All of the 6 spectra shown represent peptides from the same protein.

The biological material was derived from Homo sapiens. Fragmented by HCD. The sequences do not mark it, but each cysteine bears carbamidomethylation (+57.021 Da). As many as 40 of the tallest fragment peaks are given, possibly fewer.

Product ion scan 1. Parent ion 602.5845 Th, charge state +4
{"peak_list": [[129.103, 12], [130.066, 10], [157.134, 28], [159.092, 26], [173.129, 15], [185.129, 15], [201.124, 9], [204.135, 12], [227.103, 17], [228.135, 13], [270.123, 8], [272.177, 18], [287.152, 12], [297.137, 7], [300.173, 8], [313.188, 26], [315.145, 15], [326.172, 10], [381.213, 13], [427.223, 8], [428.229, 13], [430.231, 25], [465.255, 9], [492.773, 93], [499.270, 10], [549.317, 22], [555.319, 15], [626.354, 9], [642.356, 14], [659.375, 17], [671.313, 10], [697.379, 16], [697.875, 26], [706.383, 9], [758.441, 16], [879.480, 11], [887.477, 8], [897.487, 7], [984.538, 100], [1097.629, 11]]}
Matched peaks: [(129.103, "y1-H2O"), (157.134, "a2"), (159.092, "imm W"), (173.129, "internal SL-CO"), (185.129, "b2"), (201.124, "internal SL"), (204.135, "y2"), (227.103, "internal PE"), (228.135, "internal VQ"), (272.177, "internal WL-CO"), (287.152, "internal QW-CO"), (300.173, "internal WL"), (313.188, "b3"), (315.145, "internal QW"), (326.172, "internal PEV"), (427.223, "internal PEVT"), (428.229, "internal LQW"), (430.231, "y4"), (492.773, "y9^2"), (499.270, "b4"), (549.317, "y10^2"), (555.319, "internal PEVTK"), (626.354, "internal PSLTVQ"), (642.356, "y11^2"), (659.375, "y6"), (697.379, "y12-H2O^2"), (697.875, "y12-NH3^2"), (706.383, "y12^2"), (758.441, "y7"), (879.480, "b8-H2O"), (897.487, "b8"), (984.538, "y9"), (1097.629, "y10")]
Interpretation: ALQWPSLTVQWLPEVTKPEGK
Estimated probability: 0.99
Alternatives: nothing close

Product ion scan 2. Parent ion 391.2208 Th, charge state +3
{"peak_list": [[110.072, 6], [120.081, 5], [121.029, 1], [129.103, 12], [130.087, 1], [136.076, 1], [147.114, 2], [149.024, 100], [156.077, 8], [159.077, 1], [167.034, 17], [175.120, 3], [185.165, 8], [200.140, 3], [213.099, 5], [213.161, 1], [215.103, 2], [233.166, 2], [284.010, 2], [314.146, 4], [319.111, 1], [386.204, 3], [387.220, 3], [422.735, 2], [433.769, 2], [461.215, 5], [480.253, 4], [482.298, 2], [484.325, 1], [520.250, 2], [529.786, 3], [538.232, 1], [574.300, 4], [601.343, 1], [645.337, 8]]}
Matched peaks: [(110.072, "imm H"), (120.081, "imm F"), (156.077, "y1"), (185.165, "a2"), (213.099, "y2"), (213.161, "b2"), (314.146, "y3"), (386.204, "internal DAKA"), (387.220, "y7^2"), (422.735, "y8^2"), (461.215, "y4"), (480.253, "y9^2"), (529.786, "y10^2"), (574.300, "y5"), (645.337, "y6")]
Interpretation: IVDAKAIFTGH
Estimated probability: 0.99
Alternatives: nothing close

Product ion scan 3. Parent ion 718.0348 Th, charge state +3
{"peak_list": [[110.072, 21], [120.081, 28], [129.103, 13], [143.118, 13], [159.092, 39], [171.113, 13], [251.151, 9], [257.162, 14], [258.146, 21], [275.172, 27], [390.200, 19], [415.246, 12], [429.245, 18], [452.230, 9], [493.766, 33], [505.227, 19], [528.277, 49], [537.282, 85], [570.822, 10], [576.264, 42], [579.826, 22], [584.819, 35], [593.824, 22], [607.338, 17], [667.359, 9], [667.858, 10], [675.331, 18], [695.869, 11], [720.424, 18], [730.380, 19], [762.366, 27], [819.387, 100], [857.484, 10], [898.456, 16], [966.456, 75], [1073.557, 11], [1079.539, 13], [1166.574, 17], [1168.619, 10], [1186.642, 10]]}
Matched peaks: [(110.072, "imm H"), (120.081, "imm F"), (129.103, "y1-H2O"), (143.118, "a2"), (159.092, "imm W"), (171.113, "b2"), (251.151, "internal HL"), (257.162, "y2-H2O"), (258.146, "y2-NH3"), (275.172, "y2"), (390.200, "y3"), (429.245, "b7^2"), (493.766, "b8^2"), (505.227, "y4"), (528.277, "b9-H2O^2"), (537.282, "b9^2"), (576.264, "y5"), (584.819, "b10-H2O^2"), (593.824, "b10^2"), (607.338, "b5"), (667.359, "b11^2"), (667.858, "b11^2 M+1"), (675.331, "y6"), (695.869, "b12^2"), (720.424, "b6"), (730.380, "b13-H2O^2"), (762.366, "y7"), (819.387, "y8"), (857.484, "b7"), (898.456, "y16^2"), (966.456, "y9"), (1073.557, "b9"), (1079.539, "y10"), (1166.574, "y11"), (1186.642, "b10")]
Interpretation: VAWHLLHESLFGSVADDQK
Estimated probability: 0.99
Alternatives: nothing close

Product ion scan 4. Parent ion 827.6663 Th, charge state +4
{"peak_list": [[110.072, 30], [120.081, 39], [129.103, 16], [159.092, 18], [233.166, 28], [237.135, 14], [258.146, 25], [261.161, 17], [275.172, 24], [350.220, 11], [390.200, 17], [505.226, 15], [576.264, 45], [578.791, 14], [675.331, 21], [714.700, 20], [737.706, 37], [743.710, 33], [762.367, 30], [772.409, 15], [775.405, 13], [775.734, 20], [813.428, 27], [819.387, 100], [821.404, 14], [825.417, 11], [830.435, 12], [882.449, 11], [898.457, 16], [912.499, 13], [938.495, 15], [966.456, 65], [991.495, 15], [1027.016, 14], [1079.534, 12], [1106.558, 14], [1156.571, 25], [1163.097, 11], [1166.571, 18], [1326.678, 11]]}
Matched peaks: [(110.072, "imm H"), (120.081, "imm F"), (129.103, "y1-H2O"), (159.092, "imm W"), (233.166, "a2"), (258.146, "y2-NH3"), (261.161, "b2"), (275.172, "y2"), (390.200, "y3"), (505.226, "y4"), (576.264, "y5"), (578.791, "b11^2"), (675.331, "y6"), (714.700, "b19^3"), (743.710, "b20^3"), (762.367, "y7"), (813.428, "b8"), (819.387, "y8"), (825.417, "b15^2"), (830.435, "b22^3"), (898.457, "y16^2"), (912.499, "b9"), (938.495, "b17^2"), (966.456, "y9"), (991.495, "y17^2"), (1027.016, "y18^2"), (1079.534, "y10"), (1156.571, "b11"), (1166.571, "y11"), (1326.678, "b13")]
Interpretation: IFTGHSAVVEDVAWHLLHESLFGSVADDQK
Estimated probability: 0.99
Alternatives: nothing close

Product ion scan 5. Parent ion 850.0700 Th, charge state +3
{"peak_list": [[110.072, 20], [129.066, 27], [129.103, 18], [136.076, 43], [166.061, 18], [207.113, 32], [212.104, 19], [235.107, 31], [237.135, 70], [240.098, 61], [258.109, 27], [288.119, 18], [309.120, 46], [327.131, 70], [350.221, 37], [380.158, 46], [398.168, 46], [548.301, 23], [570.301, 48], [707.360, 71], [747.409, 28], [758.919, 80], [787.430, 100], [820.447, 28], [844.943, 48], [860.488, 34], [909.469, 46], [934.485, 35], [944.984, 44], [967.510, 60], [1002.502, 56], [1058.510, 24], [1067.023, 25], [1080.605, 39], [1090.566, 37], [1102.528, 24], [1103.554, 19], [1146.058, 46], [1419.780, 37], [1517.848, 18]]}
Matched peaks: [(110.072, "imm H"), (129.103, "y1-H2O"), (240.098, "b2-H2O"), (258.109, "b2"), (288.119, "internal SAE"), (327.131, "b3-H2O"), (398.168, "b4-H2O"), (570.301, "y6"), (707.360, "y7"), (758.919, "y14^2"), (787.430, "y15^2"), (820.447, "y8"), (844.943, "y16^2"), (909.469, "y17^2"), (944.984, "y18^2"), (967.510, "y9"), (1002.502, "y19^2"), (1058.510, "y20-NH3^2"), (1067.023, "y20^2"), (1080.605, "y10"), (1102.528, "y21^2"), (1146.058, "y22^2"), (1419.780, "y13")]
Interpretation: EQSAEDAEDGPPELLFIHGGHTAK
Estimated probability: 0.99
Alternatives: nothing close

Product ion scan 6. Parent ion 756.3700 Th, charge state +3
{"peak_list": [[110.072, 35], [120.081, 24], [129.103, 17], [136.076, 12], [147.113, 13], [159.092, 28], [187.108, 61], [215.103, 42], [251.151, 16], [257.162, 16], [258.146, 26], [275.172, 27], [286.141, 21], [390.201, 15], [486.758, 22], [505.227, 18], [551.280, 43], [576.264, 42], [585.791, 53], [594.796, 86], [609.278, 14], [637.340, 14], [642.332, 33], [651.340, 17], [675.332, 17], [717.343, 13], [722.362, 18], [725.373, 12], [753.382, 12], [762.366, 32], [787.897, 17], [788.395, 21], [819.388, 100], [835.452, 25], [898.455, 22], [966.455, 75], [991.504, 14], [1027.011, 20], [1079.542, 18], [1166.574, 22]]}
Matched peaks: [(110.072, "imm H"), (120.081, "imm F"), (129.103, "y1-H2O"), (147.113, "y1"), (159.092, "imm W"), (187.108, "a2"), (215.103, "b2"), (251.151, "internal HL"), (257.162, "y2-H2O"), (258.146, "a3"), (275.172, "y2"), (286.141, "b3"), (390.201, "y3"), (486.758, "b8^2"), (505.227, "y4"), (551.280, "b9^2"), (576.264, "y5"), (585.791, "b10-H2O^2"), (594.796, "b10^2"), (609.278, "b5"), (642.332, "b11-H2O^2"), (651.340, "b11^2"), (675.332, "y6"), (722.362, "b6"), (753.382, "b13^2"), (762.366, "y7"), (787.897, "b14-H2O^2"), (788.395, "b14-H2O^2 M+1"), (819.388, "y8"), (835.452, "b7"), (898.455, "y16^2"), (966.455, "y9"), (991.504, "y17^2"), (1027.011, "y18^2"), (1079.542, "y10"), (1166.574, "y11")]
Interpretation: DVAWHLLHESLFGSVADDQK
Estimated probability: 0.90
Alternatives: nothing close

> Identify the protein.
Histone-binding protein RBBP7 (RBBP7, Q16576).

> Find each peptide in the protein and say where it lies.
ALQWPSLTVQWLPEVTKPEGK (38-58), IVDAKAIFTGH (215-225), IFTGHSAVVEDVAWHLLHESLFGSVADDQK (221-250), DVAWHLLHESLFGSVADDQK (231-250), VAWHLLHESLFGSVADDQK (232-250), EQSAEDAEDGPPELLFIHGGHTAK (352-375).

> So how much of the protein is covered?
19%, that is 81 of 425 residues.